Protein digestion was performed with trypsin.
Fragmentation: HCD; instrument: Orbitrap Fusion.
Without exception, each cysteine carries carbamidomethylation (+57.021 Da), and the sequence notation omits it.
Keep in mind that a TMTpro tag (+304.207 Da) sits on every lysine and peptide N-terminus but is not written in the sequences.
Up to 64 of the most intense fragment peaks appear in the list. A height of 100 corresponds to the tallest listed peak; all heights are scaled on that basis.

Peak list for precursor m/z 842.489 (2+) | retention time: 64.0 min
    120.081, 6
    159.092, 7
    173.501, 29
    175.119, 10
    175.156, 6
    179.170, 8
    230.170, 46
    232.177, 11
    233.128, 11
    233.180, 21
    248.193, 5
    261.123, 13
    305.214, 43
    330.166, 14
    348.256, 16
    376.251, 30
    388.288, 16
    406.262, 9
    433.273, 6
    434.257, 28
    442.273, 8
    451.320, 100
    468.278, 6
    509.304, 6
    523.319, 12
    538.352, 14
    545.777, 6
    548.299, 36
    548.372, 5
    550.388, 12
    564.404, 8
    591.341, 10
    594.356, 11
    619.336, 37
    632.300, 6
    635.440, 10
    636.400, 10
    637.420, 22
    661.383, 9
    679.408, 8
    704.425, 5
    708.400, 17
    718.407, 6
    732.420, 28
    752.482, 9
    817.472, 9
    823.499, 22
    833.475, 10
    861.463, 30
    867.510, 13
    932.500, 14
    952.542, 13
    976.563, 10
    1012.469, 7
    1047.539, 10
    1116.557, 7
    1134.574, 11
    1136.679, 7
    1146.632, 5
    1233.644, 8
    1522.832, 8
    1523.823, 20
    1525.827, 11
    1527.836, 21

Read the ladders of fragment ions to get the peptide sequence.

Given a precursor m/z of 842.489 and a charge of 2+, the neutral mass equals 1682.963 Da.

The y ladder begins at 19.018 (water plus a proton) and is read from the C-terminus:
y1 451.320: +432.302 = K(+304.21)
y2 538.352: +87.032 = S
y4 752.482: +214.130 = a gap (could be L/I + T, in either order)
y5 867.510: +115.028 = D
y? 1136.679: +269.169 = a gap (could be L/I + R, in either order)
Taking the last y ion from MH+ leaves 547.29 = a gap (could be D + Q, or E + N, or G + W, after taking off the terminal +304.21, in either order)

b series, N-terminal end first, starting from the mass of a proton (1.007):
b1 376.251: +375.244 = A with the terminal +304.21
b2 433.273: +57.022 = G
b3 548.299: +115.026 = D
b4 661.383: +113.084 = L/I
b5 718.407: +57.024 = G
b6 817.472: +99.065 = V
b7 932.500: +115.028 = D
b9 1146.632: +214.132 = a gap (could be L/I + T, in either order)
Delta mass, final b ion to full peptide (MH+ minus water): 519.33 = a gap (could be K(+304.21) + S, in either order)

Combined: AGDLGVD{214.132}SK. These steps give only the mass of each gap. Each L may be isoleucine.

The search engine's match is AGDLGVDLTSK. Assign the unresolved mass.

214.132 Da is LT, whose residues add up to 214.132.
The peptide's calculated mass is 1682.970 Da.

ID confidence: secure
Peak annotations:
y1: 451.320
intact tag: 305.214
b3: 548.299
b1: 376.251
y5++: 434.257
a1: 348.256
b7: 932.500
y2: 538.352
internal DLT: 330.166
y5: 867.510
y4: 752.482
b6: 817.472
b4: 661.383
y8: 1136.679
b5: 718.407
b2: 433.273
b9: 1146.632